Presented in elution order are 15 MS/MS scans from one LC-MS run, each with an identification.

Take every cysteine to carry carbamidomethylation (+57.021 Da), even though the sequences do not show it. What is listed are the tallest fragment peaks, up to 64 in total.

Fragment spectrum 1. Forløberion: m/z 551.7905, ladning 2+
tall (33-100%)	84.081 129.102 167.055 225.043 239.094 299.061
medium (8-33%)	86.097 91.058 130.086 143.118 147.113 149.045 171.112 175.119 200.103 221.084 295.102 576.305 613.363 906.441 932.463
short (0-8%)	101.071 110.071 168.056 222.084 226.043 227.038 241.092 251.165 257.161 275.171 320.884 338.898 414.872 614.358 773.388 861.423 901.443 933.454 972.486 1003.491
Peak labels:
ion	m/z
Imm-K-NH3	84.081
y1-H2O	129.102
b2	171.112
a2	143.118
y1	147.113
y8	932.463
Imm-L/I	86.097
y1-NH3	130.086
y2	275.171
Imm-Q	101.071
y7	861.423
y9	1003.491
y2-H2O	257.161
Putative peptide: VAASEEQIQK
Reliability: 0.99
Close rivals: none in contention
Mods: none | Molecular formula: C46H79N13O18 | Matched intensity: 35%

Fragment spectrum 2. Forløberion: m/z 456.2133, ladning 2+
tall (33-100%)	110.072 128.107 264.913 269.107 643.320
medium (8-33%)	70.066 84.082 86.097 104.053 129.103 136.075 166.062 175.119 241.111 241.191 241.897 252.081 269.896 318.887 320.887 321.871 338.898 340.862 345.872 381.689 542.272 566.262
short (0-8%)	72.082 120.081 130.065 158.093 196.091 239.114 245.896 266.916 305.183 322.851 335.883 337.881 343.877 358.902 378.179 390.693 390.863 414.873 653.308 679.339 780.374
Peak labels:
ion	m/z
Imm-H	110.072
b2	269.107
y5	643.320
y1	175.119
y6-H2O++	381.689
Imm-M	104.053
y4	542.272
Imm-Y	136.075
a2	241.111
y6++	390.693
y1-NH3	158.093
Imm-F	120.081
y3-NH3	378.179
y6	780.374
Putative peptide: MHTFGYR
Reliability: 0.95
Close rivals: none in contention
Mods: none | Molecular formula: C41H58N12O10S | Matched intensity: 36% | From protein: Signal peptidase complex subunit 3A (At3g05230, Q9MA96) | Residues: 1-7

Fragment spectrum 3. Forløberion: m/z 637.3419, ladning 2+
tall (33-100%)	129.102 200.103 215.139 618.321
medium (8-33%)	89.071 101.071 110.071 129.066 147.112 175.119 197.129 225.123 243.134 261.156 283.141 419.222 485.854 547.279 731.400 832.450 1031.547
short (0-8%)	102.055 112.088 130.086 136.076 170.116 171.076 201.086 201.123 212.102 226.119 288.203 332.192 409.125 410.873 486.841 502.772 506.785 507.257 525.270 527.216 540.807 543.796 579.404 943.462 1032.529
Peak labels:
ion	m/z
a2	215.139
y1-H2O	129.102
y6	618.321
int(AQ)	200.103
y8	832.450
b2	243.134
y7	731.400
y2	261.156
Imm-Q	101.071
y4	419.222
y1	147.112
y10	1031.547
y5	547.279
b2-H2O	225.123
a1	102.055
y1-NH3	130.086
y3	332.192
b5-H2O	525.270
Putative peptide: EIAQTIAQSANK
Reliability: 0.99
Close rivals: none in contention
Mods: none | Molecular formula: C53H92N16O20 | Matched intensity: 71%

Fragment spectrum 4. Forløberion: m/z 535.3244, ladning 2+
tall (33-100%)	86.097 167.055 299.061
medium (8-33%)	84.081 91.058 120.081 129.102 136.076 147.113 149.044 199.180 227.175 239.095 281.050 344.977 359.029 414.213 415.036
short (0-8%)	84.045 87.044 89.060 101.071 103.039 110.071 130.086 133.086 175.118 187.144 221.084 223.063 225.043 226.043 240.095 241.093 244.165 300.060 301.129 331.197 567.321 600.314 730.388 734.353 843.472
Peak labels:
ion	m/z
Imm-L/I	86.097
a2	199.180
Imm-Y	136.076
y1-H2O	129.102
Imm-K-NH3	84.081
b2	227.175
int(LYH)	414.213
y1	147.113
y3	331.197
y7	843.472
Imm-H	110.071
y1-NH3	130.086
y6	730.388
y5	567.321
y2	244.165
Putative peptide: LILYHVSPK
Reliability: 0.99
Close rivals: none in contention
Mods: none | Molecular formula: C52H84N12O12 | Matched intensity: 41%

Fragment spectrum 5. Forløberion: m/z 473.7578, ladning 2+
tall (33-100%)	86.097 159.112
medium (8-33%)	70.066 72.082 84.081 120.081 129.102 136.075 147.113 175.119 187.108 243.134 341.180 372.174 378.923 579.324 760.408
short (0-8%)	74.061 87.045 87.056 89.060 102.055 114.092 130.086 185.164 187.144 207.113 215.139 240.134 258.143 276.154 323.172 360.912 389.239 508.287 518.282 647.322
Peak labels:
ion	m/z
a2	159.112
Imm-L/I	86.097
y6	760.408
Imm-V	72.082
int(LE)	243.134
b2	187.108
Imm-K-NH3	84.081
y1	147.113
int(LEE)	372.174
y1-H2O	129.102
int(LE-CO)	215.139
y4	518.282
y2-H2O	258.143
y1-NH3	130.086
y5	647.322
Imm-E	102.055
y3	389.239
y2	276.154
Putative peptide: SVLEELEK
Reliability: 0.99
Close rivals: none in contention
Mods: none | Molecular formula: C41H71N9O16 | Matched intensity: 65% | From protein: Hypersensitive-induced response protein 4 (HIR4, Q9FHM7) | Residues: 129-136

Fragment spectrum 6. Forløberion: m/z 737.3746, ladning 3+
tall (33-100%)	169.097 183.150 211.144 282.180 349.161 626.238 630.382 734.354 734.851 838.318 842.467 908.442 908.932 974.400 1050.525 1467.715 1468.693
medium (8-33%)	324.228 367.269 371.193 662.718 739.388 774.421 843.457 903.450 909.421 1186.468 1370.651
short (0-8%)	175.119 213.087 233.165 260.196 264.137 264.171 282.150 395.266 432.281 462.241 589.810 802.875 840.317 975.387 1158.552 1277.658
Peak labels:
ion	m/z
y6	630.382
b3	282.180
y8	842.467
b2	169.097
int(PL)	211.144
int(PPDNSD)	626.238
y14++ iso1	734.851
int(PNH)	349.161
y14	1467.715
y17++	908.442
int(PL-CO)	183.150
y14++	734.354
a4	367.269
y13	1370.651
int(PLI)	324.228
int(PTTA)	371.193
y15++	802.875
y11	1158.552
int(PD)	213.087
b4	395.266
b3-H2O	264.171
y2	260.196
y4	432.281
Putative peptide: APLIPNHPPDNSDPDPTTAIK
Reliability: 0.99
Close rivals: none in contention
Mods: none | Molecular formula: C97H152N26O33 | Matched intensity: 64%

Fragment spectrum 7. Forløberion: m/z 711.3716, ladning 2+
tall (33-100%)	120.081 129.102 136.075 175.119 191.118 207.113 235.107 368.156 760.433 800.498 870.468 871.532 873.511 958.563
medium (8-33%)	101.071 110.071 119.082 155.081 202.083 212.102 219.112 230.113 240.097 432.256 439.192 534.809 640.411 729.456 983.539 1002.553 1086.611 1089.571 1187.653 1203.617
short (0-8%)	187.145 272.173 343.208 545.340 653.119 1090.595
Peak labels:
ion	m/z
Imm-F	120.081
y1	175.119
y8	873.511
y7	760.433
a2	191.118
y4	432.256
y11	1203.617
y9	1002.553
b2	219.112
y5	545.340
Putative peptide: AFNSEINTLGSIR
Reliability: 0.99
Close rivals: none in contention
Mods: none | Molecular formula: C61H100N18O21 | Matched intensity: 31%
Likely also present: AYTQSAATLNLLR, charge 2, m/z 711.39; its peaks: b2 235.107, y6 729.456, y7 800.498, y8 871.532, y9 958.563

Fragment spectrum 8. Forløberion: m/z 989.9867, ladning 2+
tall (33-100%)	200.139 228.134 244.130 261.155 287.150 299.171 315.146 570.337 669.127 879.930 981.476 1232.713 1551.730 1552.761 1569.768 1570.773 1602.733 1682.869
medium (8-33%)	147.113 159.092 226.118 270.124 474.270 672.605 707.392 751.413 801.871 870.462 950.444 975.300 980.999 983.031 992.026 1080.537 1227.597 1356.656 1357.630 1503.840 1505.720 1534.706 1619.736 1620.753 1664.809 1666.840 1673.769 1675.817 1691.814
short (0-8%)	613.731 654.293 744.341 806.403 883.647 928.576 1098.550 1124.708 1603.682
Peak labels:
ion	m/z
y2	261.155
a2	287.150
prec-NH3++	981.476
y13	1551.730
b2	315.146
b13-NH3	1602.733
y2-NH3	244.130
y9	1080.537
Imm-W	159.092
y13-NH3	1534.706
y14	1664.809
y4	474.270
y1	147.113
b13	1619.736
b13-NH3++	801.871
b12	1505.720
b5-NH3	654.293
y7-NH3	744.341
Putative peptide: QWLNEIDRYASENVNK
Reliability: 0.90
Close rivals: none in contention
Mods: none | Molecular formula: C86H131N25O29 | Matched intensity: 32%

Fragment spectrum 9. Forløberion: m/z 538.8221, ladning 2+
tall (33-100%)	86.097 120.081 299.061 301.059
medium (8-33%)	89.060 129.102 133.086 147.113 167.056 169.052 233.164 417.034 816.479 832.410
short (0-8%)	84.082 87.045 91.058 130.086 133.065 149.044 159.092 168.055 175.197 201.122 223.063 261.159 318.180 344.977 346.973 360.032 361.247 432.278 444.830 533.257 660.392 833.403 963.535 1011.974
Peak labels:
ion	m/z
Imm-L/I	86.097
Imm-F	120.081
a2	233.164
y8	816.479
y1-H2O	129.102
y1	147.113
y9	963.535
Imm-K-NH3	84.082
y4	432.278
b2	261.159
b3	318.180
y6	660.392
y3	361.247
y1-NH3	130.086
Putative peptide: IFGVEVATLK
Reliability: 0.99
Close rivals: none in contention
Mods: none | Molecular formula: C51H85N11O14 | Matched intensity: 54%

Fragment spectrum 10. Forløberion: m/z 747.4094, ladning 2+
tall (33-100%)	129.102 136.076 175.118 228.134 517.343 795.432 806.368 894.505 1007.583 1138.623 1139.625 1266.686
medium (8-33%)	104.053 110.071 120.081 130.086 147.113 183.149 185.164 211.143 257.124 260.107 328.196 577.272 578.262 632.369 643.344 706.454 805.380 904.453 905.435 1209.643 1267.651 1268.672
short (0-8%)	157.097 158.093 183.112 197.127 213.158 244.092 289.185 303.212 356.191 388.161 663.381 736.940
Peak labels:
ion	m/z
y6	795.432
y8	1007.583
y7	894.505
y1	175.118
y11	1266.686
y9 iso1	1139.625
y9	1138.623
b3	228.134
y4	517.343
int(VG-CO)	129.102
Imm-Y	136.076
y5	632.369
int(LV-CO)	185.164
a5	328.196
Imm-M	104.053
int(GAM)	260.107
b5	356.191
y2	303.212
int(LV)	213.158
y1-NH3	158.093
int(VG)	157.097
Putative peptide: GAVGAMLVYDITKR
Reliability: 0.99
Close rivals: none in contention
Mods: none | Molecular formula: C66H112N18O19S | Matched intensity: 65% | From protein: Ras-related protein RABA4c (RABA4C, Q9FE79) | Residues: 87-100

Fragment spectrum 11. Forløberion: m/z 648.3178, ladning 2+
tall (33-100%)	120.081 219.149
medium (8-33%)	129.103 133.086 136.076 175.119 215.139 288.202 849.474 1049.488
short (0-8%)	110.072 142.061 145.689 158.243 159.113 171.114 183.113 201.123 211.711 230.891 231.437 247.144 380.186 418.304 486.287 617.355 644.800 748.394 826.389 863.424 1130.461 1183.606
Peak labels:
ion	m/z
Imm-F	120.081
a2	219.149
y9	1049.488
y2	288.202
y1	175.119
int(LT)	215.139
y6	748.394
y7	863.424
b2	247.144
y5	617.355
Putative peptide: FVGEDMLTDLR
Reliability: 0.99
Close rivals: none in contention
Mods: none | Molecular formula: C56H90N14O19S | Matched intensity: 64%

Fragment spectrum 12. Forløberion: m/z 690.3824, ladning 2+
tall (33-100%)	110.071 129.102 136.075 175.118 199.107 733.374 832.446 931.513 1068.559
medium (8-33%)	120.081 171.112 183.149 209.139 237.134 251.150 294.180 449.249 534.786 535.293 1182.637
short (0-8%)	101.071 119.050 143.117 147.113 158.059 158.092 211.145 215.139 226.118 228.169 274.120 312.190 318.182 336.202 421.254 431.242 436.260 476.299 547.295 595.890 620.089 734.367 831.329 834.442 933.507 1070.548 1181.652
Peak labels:
ion	m/z
Imm-H	110.071
y6	832.446
y7	931.513
y8	1068.559
y5	733.374
y1	175.118
b2	199.107
int(HV-CO)	209.139
y8++ iso1	535.293
a2	171.112
b4	449.249
y8++	534.786
int(HV)	237.134
b3-H2O	294.180
int(IH)	251.150
y9	1181.652
b3	312.190
y4	547.295
b4-H2O	431.242
int(HVV)	336.202
a4	421.254
y1-NH3	158.092
int(WS)	274.120
Putative peptide: TPIHVVWSWVR
Reliability: 0.99
Close rivals: none in contention
Mods: none | Molecular formula: C67H98N18O14 | Matched intensity: 74% | From protein: ER lumen protein retaining receptor family protein (At4g38790, Q8LD89) | Residues: 7-17

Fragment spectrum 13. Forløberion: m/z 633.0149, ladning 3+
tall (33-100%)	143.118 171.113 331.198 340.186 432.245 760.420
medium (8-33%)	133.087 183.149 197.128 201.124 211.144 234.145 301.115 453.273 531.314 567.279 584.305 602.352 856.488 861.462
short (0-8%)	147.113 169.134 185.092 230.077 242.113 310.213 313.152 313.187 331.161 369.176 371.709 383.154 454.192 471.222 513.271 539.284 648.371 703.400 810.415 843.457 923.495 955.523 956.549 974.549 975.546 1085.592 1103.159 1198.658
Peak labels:
ion	m/z
y3	331.198
y8	760.420
a2	143.118
y4	432.245
int(PLE)	340.186
b2	171.113
y9	861.462
int(LP-CO)	183.149
int(LP)	211.144
int(AND)	301.115
y2	234.145
int(LPLE)	453.273
int(VT)	201.124
y6	602.352
b6	584.305
y5	531.314
b6-NH3	567.279
y1	147.113
y9-H2O	843.457
y7	703.400
b5	471.222
y10-H2O	956.549
int(ND)	230.077
y3-H2O	313.187
int(PS)	185.092
b5-NH3	454.192
y12-H2O	1198.658
y11-H2O	1085.592
y13-H2O++	648.371
y10	974.549
int(TGTA)	331.161
y8-H2O++	371.709
Putative peptide: GLANDLPLELTGTAVTPSK
Reliability: 0.99
Close rivals: none in contention
Mods: none | Molecular formula: C83H141N21O29 | Matched intensity: 87% | From protein: Allene oxide cyclase 3, chloroplastic (AOC3, Q9LS01) | Residues: 218-236

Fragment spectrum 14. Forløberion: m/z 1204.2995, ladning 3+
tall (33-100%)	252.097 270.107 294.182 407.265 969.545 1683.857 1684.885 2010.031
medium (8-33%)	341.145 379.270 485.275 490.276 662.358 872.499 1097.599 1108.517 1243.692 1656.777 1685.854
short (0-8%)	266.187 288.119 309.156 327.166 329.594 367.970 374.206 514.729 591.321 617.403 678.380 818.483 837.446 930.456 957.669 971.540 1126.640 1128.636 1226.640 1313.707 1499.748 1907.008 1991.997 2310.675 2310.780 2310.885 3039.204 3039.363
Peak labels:
ion	m/z
y9	969.545
y20	2010.031
y16	1683.857
int(PPVL)	407.265
int(PPV)	294.182
b3-H2O	270.107
b4-H2O	341.145
y4	490.276
y9++	485.275
y8	872.499
y10	1097.599
y6	662.358
y12	1313.707
y14	1499.748
int(PQT-H2O)	309.156
y20-H2O	1991.997
b3	288.119
int(PQT)	327.166
int(PPVLPI)	617.403
y5	591.321
Putative peptide: [+42.0106]-ASSAPPVLPISNPQTVPSAAPSSVESQPPIATPAFR
Reliability: 0.90
Close rivals: none in contention
Mods: acetylation on the N-terminus | Molecular formula: C161H256N42O52 | Matched intensity: 68%

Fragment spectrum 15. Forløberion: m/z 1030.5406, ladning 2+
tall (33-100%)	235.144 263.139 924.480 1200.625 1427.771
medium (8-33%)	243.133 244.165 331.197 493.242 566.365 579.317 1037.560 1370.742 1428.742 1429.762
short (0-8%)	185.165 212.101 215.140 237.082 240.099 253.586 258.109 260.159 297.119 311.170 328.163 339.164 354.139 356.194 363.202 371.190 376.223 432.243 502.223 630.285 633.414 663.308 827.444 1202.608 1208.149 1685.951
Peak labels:
ion	m/z
y8	924.480
b2	263.139
a2	235.144
y13	1427.771
y10	1200.625
y9	1037.560
y3	331.197
y2	244.165
int(IE)	243.133
y12	1370.742
y5	579.317
int(PTFF)	493.242
int(EQ-H2O)	240.099
y4	432.243
int(IEQ)	371.190
int(IE-CO)	215.140
b3	376.223
y7	827.444
int(EQ)	258.109
int(QGGL)	356.194
Putative peptide: YVIEQGGLYLPTFFTSPK
Reliability: 0.99
Close rivals: none in contention
Mods: none | Molecular formula: C100H146N20O27 | Matched intensity: 79%

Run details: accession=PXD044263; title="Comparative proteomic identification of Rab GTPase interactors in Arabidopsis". Sample organism: Arabidopsis thaliana. Sample conditions: strain: Col-0; material: roots; treatment: naphthyl acetic acid; dose: 5 µM; time: 3 days after treatment (17 days growth); medium: 0.3x Murashige and Skoog, 1% sucrose, liquid; extract: anti-GFP co-immunoprecipitation of crosslinked microsomes. The peptides come from proteins digested with trypsin. These spectra were measured on Q Exactive.